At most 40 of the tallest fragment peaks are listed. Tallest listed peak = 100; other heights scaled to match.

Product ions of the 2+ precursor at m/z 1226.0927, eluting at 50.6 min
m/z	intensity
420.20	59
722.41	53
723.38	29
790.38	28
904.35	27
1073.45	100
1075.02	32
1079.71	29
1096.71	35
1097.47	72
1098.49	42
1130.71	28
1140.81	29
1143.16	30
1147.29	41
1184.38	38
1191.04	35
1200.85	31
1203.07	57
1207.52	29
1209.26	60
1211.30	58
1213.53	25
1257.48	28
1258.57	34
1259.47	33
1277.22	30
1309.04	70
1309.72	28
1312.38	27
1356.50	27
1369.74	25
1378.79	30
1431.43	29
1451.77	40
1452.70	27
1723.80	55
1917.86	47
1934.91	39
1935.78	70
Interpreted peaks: y4 (722.41), y8 (1096.71), y9 +D (1211.30), y10 +S(+79.97) (1378.79), y16 (1934.91), b1 +(+304.21)-D (420.20), b5 (790.38), b8 +LGI (1073.45), y8-NH3 (1079.71), b10-H3PO4 (1257.48), y4 isotope (723.38)
Best match: (+304.21)-DPDSALGIS(+79.97)DGETSPSSK(+304.21) - 0.55; alternatively (+304.21)-DPDSALGISDGETS(+79.97)PSSK(+304.21) - 0.30; alternatively none of these - 0.15
These differ only in where the modification sits.
Species: Mus musculus

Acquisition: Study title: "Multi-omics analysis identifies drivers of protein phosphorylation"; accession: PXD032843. Sample organism: Mus musculus. The sample: strain: Collaborative Cross strains (mixed in multiplex); material: kidney; treatment: fasted 6 hours; extract: Fe-NTA phosphopeptide enrichment; multiplexed samples: male and female mice of 58 Collaborative Cross strains plus pooled reference. The digestion used trypsin. The method of fragmentation was CID. MS2 resolution: low (0.5 m/z tolerance).